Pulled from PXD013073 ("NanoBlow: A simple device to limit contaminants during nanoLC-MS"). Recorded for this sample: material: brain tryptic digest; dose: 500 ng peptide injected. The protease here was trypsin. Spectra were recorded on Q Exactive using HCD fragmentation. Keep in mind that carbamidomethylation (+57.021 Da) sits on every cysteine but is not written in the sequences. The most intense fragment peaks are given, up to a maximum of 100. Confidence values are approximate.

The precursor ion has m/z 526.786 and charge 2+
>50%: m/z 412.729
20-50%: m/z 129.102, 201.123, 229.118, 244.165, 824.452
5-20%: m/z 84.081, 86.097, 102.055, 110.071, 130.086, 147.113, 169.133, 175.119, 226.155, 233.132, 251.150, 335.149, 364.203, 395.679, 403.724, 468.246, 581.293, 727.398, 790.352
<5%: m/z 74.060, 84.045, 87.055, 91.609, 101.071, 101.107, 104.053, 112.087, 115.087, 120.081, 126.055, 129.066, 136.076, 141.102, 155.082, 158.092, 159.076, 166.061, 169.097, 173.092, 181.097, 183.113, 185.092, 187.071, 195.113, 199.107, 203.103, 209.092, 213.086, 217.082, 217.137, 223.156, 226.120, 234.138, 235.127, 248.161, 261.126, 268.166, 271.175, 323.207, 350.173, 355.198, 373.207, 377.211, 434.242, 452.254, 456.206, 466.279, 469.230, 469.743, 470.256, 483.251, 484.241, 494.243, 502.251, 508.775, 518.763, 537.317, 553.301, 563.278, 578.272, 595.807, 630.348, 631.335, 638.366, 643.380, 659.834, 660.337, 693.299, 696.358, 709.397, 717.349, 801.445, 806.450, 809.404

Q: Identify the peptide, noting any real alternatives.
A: VEPPKEEPK (99%)

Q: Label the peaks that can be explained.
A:
* 147.113 = y1
* 244.165 = y2
* 373.207 = y3
* 502.251 = y4
* 630.348 = y5
* 727.398 = y6
* 364.203 = y6++
* 824.452 = y7
* 412.729 = y7++
* 229.118 = b2
* 809.404 = b7
* 129.102 = y1-H2O
* 130.086 = y1-NH3
* 226.155 = y2-H2O
* 355.198 = y3-H2O
* 484.241 = y4-H2O
* 403.724 = y7-H2O++
* 468.246 = y8-H2O++
* 201.123 = a2
* 195.113 = internal-PP
* 323.207 = internal-PPK
* 581.293 = internal-PPKEE
* 84.045 = immonium E-H2O
* 84.081 = immonium K-NH3
* 101.107 = immonium K
* 102.055 = immonium E